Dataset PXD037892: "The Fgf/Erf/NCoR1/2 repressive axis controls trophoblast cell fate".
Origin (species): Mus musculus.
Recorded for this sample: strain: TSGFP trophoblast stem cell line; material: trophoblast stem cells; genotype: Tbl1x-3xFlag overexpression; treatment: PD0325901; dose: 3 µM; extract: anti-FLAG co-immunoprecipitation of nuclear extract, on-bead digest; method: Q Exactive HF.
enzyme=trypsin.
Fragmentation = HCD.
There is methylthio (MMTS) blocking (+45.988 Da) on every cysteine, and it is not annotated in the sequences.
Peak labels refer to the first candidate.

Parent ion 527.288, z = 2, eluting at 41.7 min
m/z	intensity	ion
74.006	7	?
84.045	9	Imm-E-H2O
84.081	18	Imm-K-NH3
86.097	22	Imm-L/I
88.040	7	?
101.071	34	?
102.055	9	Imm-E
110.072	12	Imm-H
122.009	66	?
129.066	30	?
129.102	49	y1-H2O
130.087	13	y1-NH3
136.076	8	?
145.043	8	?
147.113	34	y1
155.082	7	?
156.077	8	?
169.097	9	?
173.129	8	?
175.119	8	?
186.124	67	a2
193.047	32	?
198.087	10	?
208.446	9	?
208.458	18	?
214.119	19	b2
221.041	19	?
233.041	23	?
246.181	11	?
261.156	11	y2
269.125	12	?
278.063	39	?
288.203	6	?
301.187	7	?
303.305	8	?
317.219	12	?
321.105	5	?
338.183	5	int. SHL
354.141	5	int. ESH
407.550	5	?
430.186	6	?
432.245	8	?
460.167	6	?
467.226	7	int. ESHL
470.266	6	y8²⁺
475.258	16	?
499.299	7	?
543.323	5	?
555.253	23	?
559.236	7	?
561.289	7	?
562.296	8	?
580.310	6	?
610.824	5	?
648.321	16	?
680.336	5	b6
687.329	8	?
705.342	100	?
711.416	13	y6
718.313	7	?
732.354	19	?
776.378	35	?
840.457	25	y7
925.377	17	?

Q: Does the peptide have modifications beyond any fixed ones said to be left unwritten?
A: Nope.

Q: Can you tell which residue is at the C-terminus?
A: K = lysine.

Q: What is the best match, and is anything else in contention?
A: NVESHLLNK [99%]

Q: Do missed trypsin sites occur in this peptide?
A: No site was missed.

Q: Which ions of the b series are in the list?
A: b2 and b6.